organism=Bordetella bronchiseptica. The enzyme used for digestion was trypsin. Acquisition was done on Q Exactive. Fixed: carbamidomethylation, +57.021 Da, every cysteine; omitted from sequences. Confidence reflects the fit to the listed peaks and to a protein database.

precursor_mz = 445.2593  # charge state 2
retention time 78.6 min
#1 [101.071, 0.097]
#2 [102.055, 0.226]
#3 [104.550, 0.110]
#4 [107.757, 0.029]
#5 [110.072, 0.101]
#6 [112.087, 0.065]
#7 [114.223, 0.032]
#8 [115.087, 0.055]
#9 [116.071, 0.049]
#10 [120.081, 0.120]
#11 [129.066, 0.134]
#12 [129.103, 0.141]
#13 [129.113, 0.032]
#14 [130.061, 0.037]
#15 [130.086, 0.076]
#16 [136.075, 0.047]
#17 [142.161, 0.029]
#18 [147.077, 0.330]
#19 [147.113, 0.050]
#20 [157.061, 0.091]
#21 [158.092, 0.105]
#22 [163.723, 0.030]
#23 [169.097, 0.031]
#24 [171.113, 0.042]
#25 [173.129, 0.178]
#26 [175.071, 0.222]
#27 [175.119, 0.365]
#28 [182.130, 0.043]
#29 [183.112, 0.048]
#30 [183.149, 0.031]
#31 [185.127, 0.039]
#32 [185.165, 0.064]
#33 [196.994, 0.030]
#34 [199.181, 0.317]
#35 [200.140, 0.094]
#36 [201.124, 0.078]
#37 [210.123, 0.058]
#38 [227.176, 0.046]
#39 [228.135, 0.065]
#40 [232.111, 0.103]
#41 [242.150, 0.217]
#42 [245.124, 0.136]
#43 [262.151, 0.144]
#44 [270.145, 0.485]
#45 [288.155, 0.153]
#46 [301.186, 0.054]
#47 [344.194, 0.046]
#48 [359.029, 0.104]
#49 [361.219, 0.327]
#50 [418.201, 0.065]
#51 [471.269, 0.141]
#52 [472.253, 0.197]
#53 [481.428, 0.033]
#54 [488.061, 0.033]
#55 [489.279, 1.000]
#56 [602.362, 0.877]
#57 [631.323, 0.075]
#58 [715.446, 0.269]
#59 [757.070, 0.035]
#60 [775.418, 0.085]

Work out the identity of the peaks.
{"175.12": "y1 +R", "262.15": "y2 +S", "361.22": "y3 +V", "489.28": "y4 +Q", "602.36": "y5 +I", "715.45": "y6 +L", "175.07": "b2 +SS", "288.16": "b3 +L", "158.09": "y1-NH3", "245.12": "y2-NH3", "344.19": "y3-NH3", "471.27": "y4-H2O", "472.25": "y4-NH3", "157.06": "b2-H2O", "270.15": "b3-H2O", "147.08": "a2", "173.13": "internal SL-CO", "183.11": "internal SL-H2O", "199.18": "internal LI-CO", "200.14": "internal QV-CO", "201.12": "internal SL", "227.18": "internal LI", "228.14": "internal QV", "242.15": "internal IQ", "101.07": "imm Q", "112.09": "imm R-NH3", "129.11": "imm R"}

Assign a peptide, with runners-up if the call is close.
SSLIQVSR
Probability correct: 99%

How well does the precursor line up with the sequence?
From the calculated m/z, 445.2587, an error of +1.3 ppm follows.

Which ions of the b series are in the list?
b2 and b3.